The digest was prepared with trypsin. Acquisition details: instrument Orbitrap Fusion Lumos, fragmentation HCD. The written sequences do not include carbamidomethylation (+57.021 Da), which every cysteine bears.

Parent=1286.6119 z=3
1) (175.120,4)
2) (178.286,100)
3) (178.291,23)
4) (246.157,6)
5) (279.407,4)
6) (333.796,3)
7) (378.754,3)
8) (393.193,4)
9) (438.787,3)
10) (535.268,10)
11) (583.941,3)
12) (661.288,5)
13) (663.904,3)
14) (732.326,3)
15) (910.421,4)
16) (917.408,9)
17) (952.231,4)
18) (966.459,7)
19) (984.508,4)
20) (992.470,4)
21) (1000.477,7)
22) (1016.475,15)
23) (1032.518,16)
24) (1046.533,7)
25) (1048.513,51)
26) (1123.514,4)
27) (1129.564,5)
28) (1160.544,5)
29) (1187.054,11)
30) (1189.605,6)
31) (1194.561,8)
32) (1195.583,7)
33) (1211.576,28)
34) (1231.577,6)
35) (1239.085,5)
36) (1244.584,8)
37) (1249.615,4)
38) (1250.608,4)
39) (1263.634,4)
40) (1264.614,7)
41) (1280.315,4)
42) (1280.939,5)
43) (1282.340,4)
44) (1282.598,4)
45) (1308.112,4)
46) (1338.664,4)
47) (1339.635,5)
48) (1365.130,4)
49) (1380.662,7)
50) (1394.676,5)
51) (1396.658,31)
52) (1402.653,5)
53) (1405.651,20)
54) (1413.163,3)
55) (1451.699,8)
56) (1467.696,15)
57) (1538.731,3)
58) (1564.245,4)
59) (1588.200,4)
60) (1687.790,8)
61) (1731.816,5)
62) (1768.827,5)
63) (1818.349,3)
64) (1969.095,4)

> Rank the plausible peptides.
AEVM[Oxidation]DVANAVLDGTDAVMLSAETAAGQYPSETVAAM[Oxidation]AR, 0.99

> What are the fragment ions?
ion	m/z
y(1)+	175.12
y(2)+	246.16
y(3)+	393.19
y(5)+	535.27
b(6)+	661.29
b(7)+	732.33
b(9)+	917.41
y(10)-CH4SO+	984.51
b(10)+	1016.48
y(10)+	1048.51
b(11)+	1129.56
y(11)+	1211.58
b(12)+	1244.58
precursor-NH3+++	1280.94
b(14)-CH4SO+	1338.66
y(12)+	1339.64
y(27)++	1365.13
y(13)+	1396.66
b(14)+	1402.65
y(28)-NH3++	1413.16
y(14)+	1467.70
y(15)+	1538.73
b(17)+	1687.79
y(17)+	1768.83

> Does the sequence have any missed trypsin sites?
None were missed.